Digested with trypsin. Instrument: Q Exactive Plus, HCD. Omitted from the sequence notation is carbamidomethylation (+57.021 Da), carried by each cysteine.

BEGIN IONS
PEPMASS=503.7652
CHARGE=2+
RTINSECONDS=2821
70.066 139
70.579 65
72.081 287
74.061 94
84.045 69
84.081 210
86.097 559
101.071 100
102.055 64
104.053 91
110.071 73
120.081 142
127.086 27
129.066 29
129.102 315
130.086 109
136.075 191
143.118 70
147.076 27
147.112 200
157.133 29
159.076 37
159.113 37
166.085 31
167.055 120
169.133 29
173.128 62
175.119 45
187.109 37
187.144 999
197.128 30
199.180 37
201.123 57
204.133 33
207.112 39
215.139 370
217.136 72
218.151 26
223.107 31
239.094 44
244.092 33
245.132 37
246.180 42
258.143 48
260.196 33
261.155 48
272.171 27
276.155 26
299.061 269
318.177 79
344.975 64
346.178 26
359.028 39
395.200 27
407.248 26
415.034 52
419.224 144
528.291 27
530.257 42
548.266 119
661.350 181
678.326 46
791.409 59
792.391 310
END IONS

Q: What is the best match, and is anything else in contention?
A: TLMLQ(+0.98)TGGGK - 99%

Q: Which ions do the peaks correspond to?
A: 147.112 = y1+; 204.133 = y2+; 261.155 = y3+; 318.177 = y4+; 419.224 = y5+; 548.266 = y6+; 661.350 = y7+; 792.391 = y8+; 215.139 = b2+; 346.178 = b3+; 129.102 = y1-H2O+; 130.086 = y1-NH3+; 187.109 = y2-NH3+; 530.257 = y6-H2O+; 197.128 = b2-H2O+; 74.061 = a1+; 187.144 = a2+; 159.076 = int TG; 217.136 = int LM-CO; 245.132 = int LM; 84.081 = imm K-NH3; 86.097 = imm L/I; 104.053 = imm M

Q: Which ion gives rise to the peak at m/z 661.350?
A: Ion: y7+. m/z: 661.350. Corresponds to the last 7 residues (LQTGGGK), charge 1+.

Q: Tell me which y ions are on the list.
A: y1, y2, y3, y4, y5, y6, y7 and y8.

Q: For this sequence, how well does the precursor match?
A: Calc. m/z 503.7655, error -0.6 ppm.

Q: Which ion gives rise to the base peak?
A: Peak at m/z 187.144, assigned a2+: the first 2 residues (TL), charge 1+, minus CO.